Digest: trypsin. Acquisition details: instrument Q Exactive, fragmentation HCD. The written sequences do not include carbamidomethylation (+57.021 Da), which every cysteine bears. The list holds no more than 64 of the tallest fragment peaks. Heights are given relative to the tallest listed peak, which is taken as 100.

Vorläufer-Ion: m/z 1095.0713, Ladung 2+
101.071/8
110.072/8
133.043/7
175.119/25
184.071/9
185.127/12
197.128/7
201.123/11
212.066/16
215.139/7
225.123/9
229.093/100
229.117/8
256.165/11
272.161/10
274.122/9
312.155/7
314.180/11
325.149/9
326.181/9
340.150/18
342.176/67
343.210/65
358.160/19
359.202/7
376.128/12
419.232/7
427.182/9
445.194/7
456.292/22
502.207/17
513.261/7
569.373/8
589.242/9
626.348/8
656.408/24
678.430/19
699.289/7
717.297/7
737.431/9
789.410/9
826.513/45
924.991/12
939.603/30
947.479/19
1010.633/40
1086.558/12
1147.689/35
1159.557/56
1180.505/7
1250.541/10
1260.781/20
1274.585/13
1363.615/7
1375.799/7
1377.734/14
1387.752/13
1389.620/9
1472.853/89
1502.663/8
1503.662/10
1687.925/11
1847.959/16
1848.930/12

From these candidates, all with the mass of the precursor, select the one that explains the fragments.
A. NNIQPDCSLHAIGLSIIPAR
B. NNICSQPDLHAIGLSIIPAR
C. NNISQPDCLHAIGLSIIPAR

Result: B, NNICSQPDLHAIGLSIIPAR. Matches among the b and y ions: 15 for A, 21 for B and 15 for C.

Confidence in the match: good, 90%
Marked peaks: 229.093 = b2, 1472.853 = y14, 342.176 = b3, 343.210 = y3, 826.513 = y8, 1010.633 = y10, 1147.689 = y11, 939.603 = y9, 175.119 = y1, 656.408 = y6, 456.292 = y4, 1260.781 = y12, 502.207 = b4, 1847.959 = y17, 212.066 = b2-NH3, 1086.558 = parent-NH3²⁺, 185.127 = internal-AI, 376.128 = internal-CSQ, 201.123 = internal-LS, 1687.925 = y16, 314.180 = a3, 1250.541 = b11, 326.181 = y3-NH3, 325.149 = b3-NH3, 589.242 = b5, 274.122 = internal-IC, 229.117 = internal-DL, 110.072 = immonium H, 569.373 = y5, 101.071 = immonium Q, 133.043 = immonium C(cam), 717.297 = b6, 1363.615 = b12, 1375.799 = y13, 699.289 = b6-H2O